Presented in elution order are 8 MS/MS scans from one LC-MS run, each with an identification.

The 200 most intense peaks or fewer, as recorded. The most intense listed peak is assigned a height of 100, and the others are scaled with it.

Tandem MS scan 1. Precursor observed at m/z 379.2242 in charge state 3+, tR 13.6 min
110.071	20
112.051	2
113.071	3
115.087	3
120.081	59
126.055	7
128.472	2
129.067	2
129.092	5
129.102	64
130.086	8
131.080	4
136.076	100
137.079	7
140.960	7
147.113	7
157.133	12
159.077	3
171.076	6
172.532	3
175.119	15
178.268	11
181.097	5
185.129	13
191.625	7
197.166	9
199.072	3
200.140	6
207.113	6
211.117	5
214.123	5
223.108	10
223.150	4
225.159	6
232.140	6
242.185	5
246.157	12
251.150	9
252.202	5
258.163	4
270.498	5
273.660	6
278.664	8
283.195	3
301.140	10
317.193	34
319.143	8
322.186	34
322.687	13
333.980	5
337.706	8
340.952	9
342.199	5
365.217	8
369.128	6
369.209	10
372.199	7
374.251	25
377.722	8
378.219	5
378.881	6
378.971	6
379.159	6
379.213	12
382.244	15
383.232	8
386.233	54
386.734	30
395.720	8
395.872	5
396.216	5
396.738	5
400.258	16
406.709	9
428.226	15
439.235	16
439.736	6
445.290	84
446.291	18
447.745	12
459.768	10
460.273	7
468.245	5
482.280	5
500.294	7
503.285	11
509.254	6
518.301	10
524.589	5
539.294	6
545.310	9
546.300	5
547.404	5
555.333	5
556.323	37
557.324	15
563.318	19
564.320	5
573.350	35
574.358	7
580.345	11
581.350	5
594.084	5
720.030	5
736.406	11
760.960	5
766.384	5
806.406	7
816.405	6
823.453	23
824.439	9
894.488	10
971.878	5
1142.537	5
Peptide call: KLASYQAARK (99%)
Bonds covered: 7 of 9
Protein: Myc proto-oncogene protein (MYC, P01106)
Measured neutral mass: 1134.651 Da
Stretches of unproven order: K1-L2, A8-R9
Peaks accounted for: {"136.076": "imm(Y)", "445.290": "y4", "129.102": "y1-H2O", "556.323": "y5-NH3", "573.350": "y5", "374.251": "y3", "823.453": "y7", "563.318": "b5", "446.291": "y4 13C", "400.258": "b4", "439.235": "y8-NH3 2+", "557.324": "y5-NH3 13C", "382.244": "b4-H2O", "185.129": "LA internal", "447.745": "y8 2+", "157.133": "LA-CO internal", "736.406": "y6", "894.488": "y8", "545.310": "b5-H2O", "383.232": "b4-NH3", "278.664": "y5-NH3 2+", "130.086": "y1-NH3", "574.358": "y5 13C", "137.079": "imm(Y) 13C", "806.406": "y7-NH3", "147.113": "y1", "191.625": "b4-H2O 2+", "439.736": "y8-NH3 2+ 13C", "225.159": "b2-NH3", "564.320": "b5 13C", "546.300": "b5-NH3", "242.185": "b2", "223.150": "y4 2+", "159.077": "AS internal"}

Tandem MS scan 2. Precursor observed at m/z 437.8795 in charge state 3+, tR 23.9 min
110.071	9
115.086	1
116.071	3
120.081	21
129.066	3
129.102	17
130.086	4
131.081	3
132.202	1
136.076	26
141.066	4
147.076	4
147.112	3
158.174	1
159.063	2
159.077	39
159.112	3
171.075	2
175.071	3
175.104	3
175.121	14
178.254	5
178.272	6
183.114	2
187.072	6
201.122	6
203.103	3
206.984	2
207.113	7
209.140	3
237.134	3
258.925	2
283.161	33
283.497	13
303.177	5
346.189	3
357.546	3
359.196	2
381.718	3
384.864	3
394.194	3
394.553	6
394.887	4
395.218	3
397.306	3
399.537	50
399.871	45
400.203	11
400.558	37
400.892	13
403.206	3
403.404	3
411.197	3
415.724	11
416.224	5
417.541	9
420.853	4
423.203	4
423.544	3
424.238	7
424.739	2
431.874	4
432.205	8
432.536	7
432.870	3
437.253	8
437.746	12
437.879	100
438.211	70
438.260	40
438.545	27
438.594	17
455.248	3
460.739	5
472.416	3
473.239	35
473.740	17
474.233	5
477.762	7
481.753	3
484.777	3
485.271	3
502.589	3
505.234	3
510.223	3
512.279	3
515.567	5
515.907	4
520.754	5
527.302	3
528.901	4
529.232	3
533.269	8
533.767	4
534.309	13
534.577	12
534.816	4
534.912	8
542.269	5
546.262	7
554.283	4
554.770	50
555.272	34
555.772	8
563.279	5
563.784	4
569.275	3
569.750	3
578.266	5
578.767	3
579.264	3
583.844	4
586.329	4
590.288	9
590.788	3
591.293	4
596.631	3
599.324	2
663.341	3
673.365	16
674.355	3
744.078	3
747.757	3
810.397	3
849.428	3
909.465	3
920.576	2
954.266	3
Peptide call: DAYDRTMRQR (99%)
Bonds covered: 7 of 9
Protein: Purine nucleoside phosphorylase (PNP, P00491)
Measured neutral mass: 1310.617 Da
Stretches of unproven order: T6-R8
Peaks accounted for: {"437.879": "p 3+", "438.211": "p 3+ 13C", "399.537": "y9 3+", "554.770": "y8-NH3 2+", "399.871": "y9 3+ 13C", "159.077": "a2", "473.239": "y7-NH3 2+", "555.272": "y8-NH3 2+ 13C", "438.545": "p 3+ 13C2", "136.076": "imm(Y)", "473.740": "y7-NH3 2+ 13C", "673.365": "y5-H2O", "175.121": "y1", "415.724": "y6-NH3 2+", "400.203": "y9 3+ 13C2", "590.288": "y9-NH3 2+", "432.205": "p-NH3 3+", "555.772": "y8-NH3 2+ 13C2", "424.238": "y6 2+", "432.536": "p-NH3 3+ 13C", "187.072": "b2", "303.177": "y2", "416.224": "y6-NH3 2+ 13C", "563.279": "y8 2+", "554.283": "y8-H2O 2+", "591.293": "y9-NH3 2+ 13C2", "431.874": "p-H2O 3+", "563.784": "y8 2+ 13C", "432.870": "p-NH3 3+ 13C2", "674.355": "y5-NH3", "590.788": "y9-NH3 2+ 13C", "505.234": "b8 2+", "481.753": "y7 2+", "346.189": "y5 2+", "424.739": "y6 2+ 13C"}

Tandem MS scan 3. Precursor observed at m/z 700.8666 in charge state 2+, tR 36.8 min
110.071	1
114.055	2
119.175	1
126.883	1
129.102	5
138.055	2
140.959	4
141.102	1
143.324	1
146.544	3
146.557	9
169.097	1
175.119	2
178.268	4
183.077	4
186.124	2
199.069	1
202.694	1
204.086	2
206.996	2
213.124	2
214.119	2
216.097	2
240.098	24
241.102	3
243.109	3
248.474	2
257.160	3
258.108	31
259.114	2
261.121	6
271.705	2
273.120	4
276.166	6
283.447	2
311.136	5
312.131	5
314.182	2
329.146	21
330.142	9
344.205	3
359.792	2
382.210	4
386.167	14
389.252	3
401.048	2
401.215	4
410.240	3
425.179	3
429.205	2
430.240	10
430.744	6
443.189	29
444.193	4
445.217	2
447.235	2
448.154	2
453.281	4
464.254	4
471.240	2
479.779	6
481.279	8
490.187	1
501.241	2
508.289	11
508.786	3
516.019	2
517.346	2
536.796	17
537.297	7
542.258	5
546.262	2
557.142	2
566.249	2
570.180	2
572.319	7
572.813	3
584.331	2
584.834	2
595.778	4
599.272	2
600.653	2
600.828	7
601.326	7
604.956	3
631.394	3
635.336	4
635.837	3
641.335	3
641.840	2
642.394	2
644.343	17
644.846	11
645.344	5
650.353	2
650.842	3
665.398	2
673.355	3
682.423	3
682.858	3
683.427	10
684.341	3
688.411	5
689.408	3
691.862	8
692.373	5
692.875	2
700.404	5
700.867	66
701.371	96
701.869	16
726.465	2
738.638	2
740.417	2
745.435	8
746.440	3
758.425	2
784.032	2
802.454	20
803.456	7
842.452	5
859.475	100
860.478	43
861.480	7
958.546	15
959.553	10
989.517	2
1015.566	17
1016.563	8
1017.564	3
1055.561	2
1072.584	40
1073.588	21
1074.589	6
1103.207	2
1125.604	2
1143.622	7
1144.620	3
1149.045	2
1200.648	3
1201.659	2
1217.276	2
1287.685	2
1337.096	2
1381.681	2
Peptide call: (ac)-ASGAGGVGGGGGGKIRT (99%)
Bonds covered: 15 of 16
Protein: Nuclear pore complex protein Nup153 (NUP153, P49790)
Measured neutral mass: 1399.719 Da
Stretches of unproven order: none
Peaks accounted for: {"859.475": "y10", "701.371": "p 2+ 13C", "700.867": "p 2+", "860.478": "y10 13C", "1072.584": "y13", "258.108": "b3", "443.189": "b6", "240.098": "b3-H2O", "329.146": "b4", "1073.588": "y13 13C", "802.454": "y9", "1015.566": "y12", "536.796": "y13 2+", "644.343": "y16 2+", "701.869": "p 2+ 13C2", "958.546": "y11", "386.167": "b5", "508.289": "y12 2+", "644.846": "y16 2+ 13C", "430.240": "y10 2+", "959.553": "y11 13C", "1016.563": "y12 13C", "745.435": "y8", "691.862": "p-H2O 2+", "601.326": "y15 2+ 13C", "861.480": "y10 13C2", "600.828": "y15 2+", "537.297": "y13 2+ 13C", "803.456": "y9 13C", "572.319": "y14 2+", "1143.622": "y14", "430.744": "y10 2+ 13C", "1074.589": "y13 13C2", "479.779": "y11 2+", "276.166": "y2", "542.258": "b7", "645.344": "y16 2+ 13C2", "688.411": "y7", "311.136": "b4-H2O", "842.452": "y10-NH3", "635.336": "y16-H2O 2+", "183.077": "b2-H2O", "444.193": "b6 13C", "273.120": "SGAG internal", "1144.620": "y14 13C", "389.252": "y3", "1017.564": "y12 13C2", "641.335": "b16 2+", "746.440": "y8 13C", "425.179": "b6-H2O", "1200.648": "y15", "241.102": "b3-H2O 13C", "635.837": "y16-H2O 2+ 13C", "631.394": "y6", "243.109": "GAGG internal", "689.408": "y7 13C", "508.786": "y12 2+ 13C", "214.119": "GGV internal", "1055.561": "y13-NH3", "1125.604": "y14-H2O", "1201.659": "y15 13C", "641.840": "b16 2+ 13C", "1287.685": "y16", "216.097": "SGA internal", "599.272": "b8", "114.055": "b1", "517.346": "y4", "186.124": "GK internal", "259.114": "b3 13C"}

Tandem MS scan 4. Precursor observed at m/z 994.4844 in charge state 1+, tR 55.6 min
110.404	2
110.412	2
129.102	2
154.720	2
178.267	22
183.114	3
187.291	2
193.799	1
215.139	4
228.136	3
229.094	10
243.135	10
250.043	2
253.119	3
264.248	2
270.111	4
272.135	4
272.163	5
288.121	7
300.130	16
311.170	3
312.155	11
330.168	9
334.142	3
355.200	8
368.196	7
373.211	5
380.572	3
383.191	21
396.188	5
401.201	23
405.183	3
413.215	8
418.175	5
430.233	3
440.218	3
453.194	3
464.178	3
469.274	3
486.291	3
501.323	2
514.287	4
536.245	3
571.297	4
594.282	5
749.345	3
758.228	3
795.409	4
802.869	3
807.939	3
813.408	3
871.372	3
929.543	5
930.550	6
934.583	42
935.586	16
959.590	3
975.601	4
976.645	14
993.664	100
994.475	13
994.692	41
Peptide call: IESAIGGNAY (99%)
Bonds covered: 6 of 9
Protein: Dynein light chain Tctex-type 1 (DYNLT1, P63172)
Measured neutral mass: 993.477 Da
Stretches of unproven order: I1-E2, G6-N8
Peaks accounted for: {"401.201": "b4", "243.135": "b2", "330.168": "b3", "373.211": "a4", "594.282": "y6", "514.287": "b5", "215.139": "a2", "795.409": "b9-H2O", "464.178": "y5-NH3", "813.408": "b9", "253.119": "y2", "486.291": "a5"}

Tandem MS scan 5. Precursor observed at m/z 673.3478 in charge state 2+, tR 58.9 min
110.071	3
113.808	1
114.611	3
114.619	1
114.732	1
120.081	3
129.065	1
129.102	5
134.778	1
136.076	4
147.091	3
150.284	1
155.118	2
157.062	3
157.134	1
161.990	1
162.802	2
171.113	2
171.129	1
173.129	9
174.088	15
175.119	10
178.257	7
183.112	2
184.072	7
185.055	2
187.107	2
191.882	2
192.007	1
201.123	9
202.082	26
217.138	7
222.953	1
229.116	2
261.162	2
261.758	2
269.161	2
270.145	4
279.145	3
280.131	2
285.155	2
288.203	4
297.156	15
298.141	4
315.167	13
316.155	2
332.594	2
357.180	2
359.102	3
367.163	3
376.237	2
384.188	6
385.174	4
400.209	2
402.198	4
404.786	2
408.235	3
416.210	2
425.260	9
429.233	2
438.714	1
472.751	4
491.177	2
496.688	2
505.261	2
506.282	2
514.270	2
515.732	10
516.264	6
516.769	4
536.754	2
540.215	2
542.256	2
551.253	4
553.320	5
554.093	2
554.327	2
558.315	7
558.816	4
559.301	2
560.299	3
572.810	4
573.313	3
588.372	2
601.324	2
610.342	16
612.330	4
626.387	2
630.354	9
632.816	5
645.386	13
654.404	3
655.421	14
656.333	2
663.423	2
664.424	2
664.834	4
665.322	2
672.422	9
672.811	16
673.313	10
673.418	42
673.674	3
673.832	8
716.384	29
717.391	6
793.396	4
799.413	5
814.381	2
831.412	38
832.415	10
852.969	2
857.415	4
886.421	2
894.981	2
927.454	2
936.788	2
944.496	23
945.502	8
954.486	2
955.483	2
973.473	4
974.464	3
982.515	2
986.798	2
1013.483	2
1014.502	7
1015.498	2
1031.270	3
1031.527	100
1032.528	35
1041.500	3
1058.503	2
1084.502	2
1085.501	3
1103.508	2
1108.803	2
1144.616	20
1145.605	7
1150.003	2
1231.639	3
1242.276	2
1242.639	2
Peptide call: NSISLDYQHLR (99%)
Bonds covered: 10 of 10
Protein: Bridge-like lipid transfer protein family member 2 (BLTP2, Q14667)
Measured neutral mass: 1344.681 Da
Stretches of unproven order: none
Peaks accounted for: {"1031.527": "y8", "831.412": "y6", "1032.528": "y8 13C", "716.384": "y5", "202.082": "b2", "944.496": "y7", "1144.616": "y9", "174.088": "a2", "297.156": "b3-H2O", "315.167": "b3", "175.119": "y1", "832.415": "y6 13C", "425.260": "y3", "201.123": "SI internal", "173.129": "SI-CO internal", "945.502": "y7 13C", "1014.502": "y8-NH3", "184.072": "b2-H2O", "717.391": "y5 13C", "516.264": "y8 2+", "384.188": "b4-H2O", "553.320": "y4", "288.203": "y2", "664.834": "p-NH3 2+", "298.141": "b3-NH3", "472.751": "y7 2+", "136.076": "imm(Y)", "516.769": "y8 2+ 13C", "402.198": "b4", "385.174": "b4-NH3", "572.810": "y9 2+", "573.313": "y9 2+ 13C", "1231.639": "y10", "408.235": "y3-NH3", "110.071": "imm(H)", "1015.498": "y8-NH3 13C", "229.116": "LD internal", "814.381": "y6-NH3", "554.327": "y4 13C", "416.210": "y6 2+", "429.233": "ISLD internal", "185.055": "b2-NH3", "183.112": "SI-H2O internal"}

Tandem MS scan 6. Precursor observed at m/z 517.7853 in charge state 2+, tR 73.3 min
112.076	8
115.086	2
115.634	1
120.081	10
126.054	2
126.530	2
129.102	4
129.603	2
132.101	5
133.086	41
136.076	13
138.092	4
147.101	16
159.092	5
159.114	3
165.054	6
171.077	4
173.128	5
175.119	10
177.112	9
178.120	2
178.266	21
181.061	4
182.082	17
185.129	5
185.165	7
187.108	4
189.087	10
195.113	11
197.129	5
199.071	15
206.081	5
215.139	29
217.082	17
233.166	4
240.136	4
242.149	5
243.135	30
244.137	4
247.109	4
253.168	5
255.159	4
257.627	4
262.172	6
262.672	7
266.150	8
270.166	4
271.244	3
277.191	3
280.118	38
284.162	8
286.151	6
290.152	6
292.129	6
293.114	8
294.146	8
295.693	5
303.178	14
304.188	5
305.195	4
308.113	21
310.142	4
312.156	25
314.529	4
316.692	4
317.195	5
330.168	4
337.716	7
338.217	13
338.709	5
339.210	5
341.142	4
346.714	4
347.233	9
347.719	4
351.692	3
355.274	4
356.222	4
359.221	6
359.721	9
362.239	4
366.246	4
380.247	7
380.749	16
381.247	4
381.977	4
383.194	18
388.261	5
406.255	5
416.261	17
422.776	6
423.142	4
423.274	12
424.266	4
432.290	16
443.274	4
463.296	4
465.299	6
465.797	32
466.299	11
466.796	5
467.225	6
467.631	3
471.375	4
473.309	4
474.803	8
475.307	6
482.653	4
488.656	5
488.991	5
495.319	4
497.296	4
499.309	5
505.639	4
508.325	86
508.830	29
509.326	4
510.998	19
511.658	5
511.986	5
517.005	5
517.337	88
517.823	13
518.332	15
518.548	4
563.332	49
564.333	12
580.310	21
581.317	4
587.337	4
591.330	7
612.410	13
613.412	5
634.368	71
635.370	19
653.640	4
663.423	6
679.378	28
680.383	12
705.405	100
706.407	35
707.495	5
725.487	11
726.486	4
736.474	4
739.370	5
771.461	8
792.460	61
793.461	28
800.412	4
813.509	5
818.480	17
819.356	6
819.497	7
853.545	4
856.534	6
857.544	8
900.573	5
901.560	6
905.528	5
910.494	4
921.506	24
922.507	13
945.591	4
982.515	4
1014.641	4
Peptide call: ESIAAFIQR (99%)
Bonds covered: 8 of 8
Protein: Large proline-rich protein BAG6 (BAG6, P46379)
Measured neutral mass: 1033.556 Da
Stretches of unproven order: none
Peaks accounted for: {"705.405": "y6", "634.368": "y5", "563.332": "y4", "706.407": "y6 13C", "312.156": "b3-H2O", "635.370": "y5 13C", "383.194": "b4-H2O", "416.261": "y3", "217.082": "b2", "818.480": "y7", "199.071": "b2-H2O", "303.178": "y2", "564.333": "y4 13C", "189.087": "a2", "120.081": "imm(F)", "175.119": "y1", "286.151": "y2-NH3", "290.152": "AAF internal", "905.528": "y8", "330.168": "b3"}

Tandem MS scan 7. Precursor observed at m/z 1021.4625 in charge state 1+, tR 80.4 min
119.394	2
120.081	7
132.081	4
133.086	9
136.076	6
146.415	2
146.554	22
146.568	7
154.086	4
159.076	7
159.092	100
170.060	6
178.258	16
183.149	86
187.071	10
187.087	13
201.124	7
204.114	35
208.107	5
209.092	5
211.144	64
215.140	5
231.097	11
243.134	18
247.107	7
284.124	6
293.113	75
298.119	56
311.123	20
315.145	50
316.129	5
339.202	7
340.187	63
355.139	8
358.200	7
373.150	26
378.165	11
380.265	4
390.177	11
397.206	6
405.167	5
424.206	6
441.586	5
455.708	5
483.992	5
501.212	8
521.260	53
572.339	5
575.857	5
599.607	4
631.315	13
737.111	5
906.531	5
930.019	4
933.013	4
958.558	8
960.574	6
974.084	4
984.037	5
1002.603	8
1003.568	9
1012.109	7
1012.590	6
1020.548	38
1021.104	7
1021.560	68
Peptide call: GEWQPIEY (99%)
Bonds covered: 5 of 7
Protein: Acyl-CoA 6-desaturase (FADS2, O95864)
Measured neutral mass: 1020.455 Da
Stretches of unproven order: G1-E2, E7-Y8
Peaks accounted for: {"159.092": "imm(W)", "293.113": "y2-H2O", "340.187": "PIE internal", "521.260": "y4", "373.150": "b3", "311.123": "y2", "187.071": "b2", "501.212": "b4", "339.202": "QPI internal", "159.076": "a2", "136.076": "imm(Y)", "424.206": "y3"}

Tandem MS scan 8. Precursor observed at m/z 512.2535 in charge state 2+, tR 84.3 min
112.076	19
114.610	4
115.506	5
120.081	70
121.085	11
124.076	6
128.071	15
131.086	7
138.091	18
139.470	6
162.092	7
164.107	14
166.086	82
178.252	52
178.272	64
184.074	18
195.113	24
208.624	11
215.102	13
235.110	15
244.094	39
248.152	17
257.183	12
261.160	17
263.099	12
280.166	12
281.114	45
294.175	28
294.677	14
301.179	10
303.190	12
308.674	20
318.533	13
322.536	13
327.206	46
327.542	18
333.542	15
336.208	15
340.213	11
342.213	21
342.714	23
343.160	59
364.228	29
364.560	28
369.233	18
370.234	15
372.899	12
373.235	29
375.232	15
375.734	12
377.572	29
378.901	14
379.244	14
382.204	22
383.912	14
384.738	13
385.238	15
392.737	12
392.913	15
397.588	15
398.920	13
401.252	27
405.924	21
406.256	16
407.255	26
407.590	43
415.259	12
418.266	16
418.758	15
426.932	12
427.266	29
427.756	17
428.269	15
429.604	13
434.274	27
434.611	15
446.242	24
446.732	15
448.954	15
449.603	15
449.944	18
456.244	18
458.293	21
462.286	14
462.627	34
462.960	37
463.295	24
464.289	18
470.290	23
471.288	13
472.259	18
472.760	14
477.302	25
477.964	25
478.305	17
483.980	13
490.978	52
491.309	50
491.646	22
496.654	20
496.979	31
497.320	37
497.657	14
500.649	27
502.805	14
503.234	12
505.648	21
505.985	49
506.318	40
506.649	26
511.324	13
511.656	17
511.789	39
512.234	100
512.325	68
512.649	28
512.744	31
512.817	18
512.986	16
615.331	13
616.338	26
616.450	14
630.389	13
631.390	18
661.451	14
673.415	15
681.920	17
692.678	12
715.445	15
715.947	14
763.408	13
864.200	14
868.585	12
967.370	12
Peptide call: NEVLSTVDF (90%)
Bonds covered: 5 of 8
Protein: tRNA-dihydrouridine(20) synthase [NAD(P)+]-like (DUS2, Q9NX74)
Measured neutral mass: 1022.492 Da
Stretches of unproven order: N1-E2, S5-V7
Peaks accounted for: {"166.086": "y1", "120.081": "imm(F)", "343.160": "b3", "281.114": "y2", "244.094": "b2", "456.244": "b4", "263.099": "y2-H2O", "121.085": "imm(F) 13C"}

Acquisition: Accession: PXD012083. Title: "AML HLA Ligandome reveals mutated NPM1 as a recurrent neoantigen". Sample organism: Homo sapiens. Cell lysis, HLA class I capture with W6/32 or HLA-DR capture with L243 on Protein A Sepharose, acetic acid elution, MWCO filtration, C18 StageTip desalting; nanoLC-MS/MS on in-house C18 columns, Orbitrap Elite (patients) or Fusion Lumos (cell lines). Sample details: clinical group: acute myeloid leukemia; extract: HLA-bound peptides (immunoprecipitation). These are peptides measured without any protease digest. Fragmentation mode: HCD.